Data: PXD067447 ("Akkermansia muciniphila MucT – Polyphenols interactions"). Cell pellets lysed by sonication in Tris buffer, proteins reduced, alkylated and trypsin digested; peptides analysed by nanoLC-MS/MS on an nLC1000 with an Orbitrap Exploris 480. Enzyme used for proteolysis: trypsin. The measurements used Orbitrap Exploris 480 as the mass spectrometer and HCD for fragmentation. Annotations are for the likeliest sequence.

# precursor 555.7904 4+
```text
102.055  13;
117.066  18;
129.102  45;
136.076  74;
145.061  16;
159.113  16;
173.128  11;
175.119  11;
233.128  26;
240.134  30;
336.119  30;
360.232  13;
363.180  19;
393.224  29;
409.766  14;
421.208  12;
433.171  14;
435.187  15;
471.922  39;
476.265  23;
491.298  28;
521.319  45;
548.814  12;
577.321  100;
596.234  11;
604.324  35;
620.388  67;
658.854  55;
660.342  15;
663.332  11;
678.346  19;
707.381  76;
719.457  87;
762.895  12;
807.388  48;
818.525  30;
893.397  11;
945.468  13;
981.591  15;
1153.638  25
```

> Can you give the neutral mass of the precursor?
2219.132 Da, where the mass equals 4 times (m/z − 1.00728).

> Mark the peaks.
m/z 175.119: y1
m/z 393.224: y3
m/z 521.319: y4
m/z 620.388: y5
m/z 719.457: y6
m/z 360.232: y6^2+
m/z 818.525: y7
m/z 409.766: y7^2+
m/z 981.591: y8
m/z 491.298: y8^2+
m/z 548.814: y9^2+
m/z 1153.638: y10
m/z 577.321: y10^2+
m/z 658.854: y11^2+
m/z 707.381: y12^2+
m/z 471.922: y12^3+
m/z 145.061: b2
m/z 678.346: b6
m/z 807.388: b7
m/z 762.895: y13-H2O^2+
m/z 240.134: b3-H2O
m/z 660.342: b6-H2O
m/z 117.066: a2
m/z 336.119: internal YGD
m/z 421.208: internal EKY
m/z 433.171: internal PYGD
m/z 435.187: internal GDYV
m/z 596.234: internal PYGDY
m/z 102.055: imm. E
m/z 136.076: imm. Y

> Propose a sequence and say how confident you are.
GSLEKYEPYGDYVVVKFAR
Certainty: firm

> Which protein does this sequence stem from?
Carbamoyl phosphate synthase large chain (carB_2, A0A6N2T1A2), residues 340 to 358; number of other genes with the same peptide: 1.

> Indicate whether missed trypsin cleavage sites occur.
Number missed: 2, directly after K5 and K16.

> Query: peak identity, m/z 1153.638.
m/z 1153.638 = y10; the last 10 residues (GDYVVVKFAR), charge 1+.